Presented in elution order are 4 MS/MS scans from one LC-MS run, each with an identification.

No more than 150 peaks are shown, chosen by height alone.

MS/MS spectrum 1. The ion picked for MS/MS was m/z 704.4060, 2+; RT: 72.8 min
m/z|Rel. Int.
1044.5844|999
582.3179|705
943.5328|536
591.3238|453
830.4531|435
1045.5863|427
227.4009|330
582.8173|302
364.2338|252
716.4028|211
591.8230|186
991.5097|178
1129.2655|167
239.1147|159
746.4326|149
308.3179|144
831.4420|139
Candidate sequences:
  LLHTLNGSGLAVGR (prob. 90%)
Identified fragments: y11 (1044.5844); y12-H2O²⁺ (582.3179); y10 (943.5328); y12²⁺ (591.3238); y9 (830.4531); y11 iso1 (1045.5863); y12-H2O²⁺ iso1 (582.8173); b3 (364.2338); y8 (716.4028); y12²⁺ iso1 (591.8230); int(HT) (239.1147)

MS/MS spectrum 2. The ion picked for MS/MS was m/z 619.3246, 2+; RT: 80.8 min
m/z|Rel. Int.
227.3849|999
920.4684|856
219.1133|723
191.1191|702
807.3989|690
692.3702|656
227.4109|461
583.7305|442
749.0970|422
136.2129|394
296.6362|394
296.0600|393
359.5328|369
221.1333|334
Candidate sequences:
  AFVLDSTETVR (prob. 90%)
Identified fragments: y8 (920.4684); b2 (219.1133); a2 (191.1191); y7 (807.3989); y6 (692.3702)

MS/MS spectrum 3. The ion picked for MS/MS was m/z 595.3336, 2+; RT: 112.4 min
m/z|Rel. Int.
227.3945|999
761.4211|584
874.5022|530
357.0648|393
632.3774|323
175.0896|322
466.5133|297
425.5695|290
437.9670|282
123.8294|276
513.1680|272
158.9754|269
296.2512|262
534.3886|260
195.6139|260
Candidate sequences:
  MAILESVLASR (prob. 90%)
Identified fragments: y7 (761.4211); y8 (874.5022); y6 (632.3774); a2 (175.0896)

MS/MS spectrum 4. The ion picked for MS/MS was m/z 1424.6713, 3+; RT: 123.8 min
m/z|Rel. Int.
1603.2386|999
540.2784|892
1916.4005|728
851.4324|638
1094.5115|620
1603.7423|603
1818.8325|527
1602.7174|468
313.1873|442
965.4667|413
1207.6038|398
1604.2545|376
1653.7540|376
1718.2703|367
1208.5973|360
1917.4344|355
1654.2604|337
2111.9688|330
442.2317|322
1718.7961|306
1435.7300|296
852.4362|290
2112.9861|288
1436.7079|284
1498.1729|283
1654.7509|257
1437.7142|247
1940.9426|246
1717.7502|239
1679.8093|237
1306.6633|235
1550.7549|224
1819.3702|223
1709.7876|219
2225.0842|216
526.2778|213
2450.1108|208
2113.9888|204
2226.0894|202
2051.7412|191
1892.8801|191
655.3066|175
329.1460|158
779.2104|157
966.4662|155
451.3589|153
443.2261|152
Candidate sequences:
  IAQEPVSLETPIGEEDDSHLGDFIEDEVIENPVDYTTR (prob. 90%)
Identified fragments: y4 (540.2784); y7 (851.4324); y9 (1094.5115); y28²⁺ (1602.7174); b3 (313.1873); y8 (965.4667); y10 (1207.6038); y10 iso1 (1208.5973); y18 (2111.9688); b4 (442.2317); y12 (1435.7300); y7 iso1 (852.4362); y18 iso1 (2112.9861); y30²⁺ (1717.7502); y14 (1679.8093); y11 (1306.6633); y13 (1550.7549); y19 (2225.0842); y18 iso2 (2113.9888); y19 iso1 (2226.0894); b18-H2O (1892.8801); y5 (655.3066); int(AQE) (329.1460); y8 iso1 (966.4662)

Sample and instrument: In terms of species, the sample is from Streptococcus pneumoniae D39. Proteins were digested with trypsin. Instrument for these spectra: Orbitrap Exploris 480.